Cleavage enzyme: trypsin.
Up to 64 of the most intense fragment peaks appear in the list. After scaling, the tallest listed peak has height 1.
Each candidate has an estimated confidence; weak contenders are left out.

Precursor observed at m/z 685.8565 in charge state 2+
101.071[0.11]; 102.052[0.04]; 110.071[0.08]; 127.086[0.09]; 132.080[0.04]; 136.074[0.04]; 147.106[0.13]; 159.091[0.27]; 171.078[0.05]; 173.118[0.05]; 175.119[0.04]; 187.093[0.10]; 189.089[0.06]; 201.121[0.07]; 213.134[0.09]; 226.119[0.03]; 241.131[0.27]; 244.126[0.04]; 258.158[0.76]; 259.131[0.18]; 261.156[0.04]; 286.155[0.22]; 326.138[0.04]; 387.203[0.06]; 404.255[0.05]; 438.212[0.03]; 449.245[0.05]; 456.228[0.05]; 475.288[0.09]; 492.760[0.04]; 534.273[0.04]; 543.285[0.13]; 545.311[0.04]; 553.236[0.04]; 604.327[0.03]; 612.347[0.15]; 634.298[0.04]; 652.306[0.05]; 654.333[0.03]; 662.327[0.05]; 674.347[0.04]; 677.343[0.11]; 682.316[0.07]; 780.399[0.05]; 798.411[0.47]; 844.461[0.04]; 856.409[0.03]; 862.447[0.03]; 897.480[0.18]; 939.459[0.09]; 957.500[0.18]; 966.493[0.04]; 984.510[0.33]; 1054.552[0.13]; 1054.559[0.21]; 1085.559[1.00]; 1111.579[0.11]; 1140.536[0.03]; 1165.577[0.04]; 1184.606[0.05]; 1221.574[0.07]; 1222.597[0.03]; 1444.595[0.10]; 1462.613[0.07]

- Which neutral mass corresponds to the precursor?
  1369.698 Da, where the mass equals 2 times (m/z − 1.00728).

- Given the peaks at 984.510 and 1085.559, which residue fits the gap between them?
  The gap comes to 101.049. The residue that fits is threonine (T), residue mass 101.048.

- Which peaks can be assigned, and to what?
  [(110.071, "immonium H"), (159.091, "immonium W"), (171.078, "int(TS-H2O)"), (189.089, "int(TS)"), (258.158, "a(2)"), (286.155, "b(2)"), (387.203, "b(3)"), (404.255, "y(4)"), (449.245, "y(9)^2+"), (456.228, "b(4)-H2O"), (475.288, "y(5)"), (492.760, "y(10)^2+"), (534.273, "y(11)-H2O^2+"), (543.285, "y(11)^2+"), (612.347, "y(6)"), (677.343, "p-NH3^2+"), (780.399, "y(8)-H2O"), (798.411, "y(8)"), (897.480, "y(9)"), (966.493, "y(10)-H2O"), (984.510, "y(10)"), (1085.559, "y(11)")]

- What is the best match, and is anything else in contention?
  1. WVTSVGEHAGTVK 0.99

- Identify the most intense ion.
  The signal at m/z 1085.559 is annotated y(11): the last 11 residues (TSVGEHAGTVK), charge 1+.

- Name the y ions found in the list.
  y4, y5, y6, y8, y9, y10 and y11.

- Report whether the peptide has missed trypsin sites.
  None.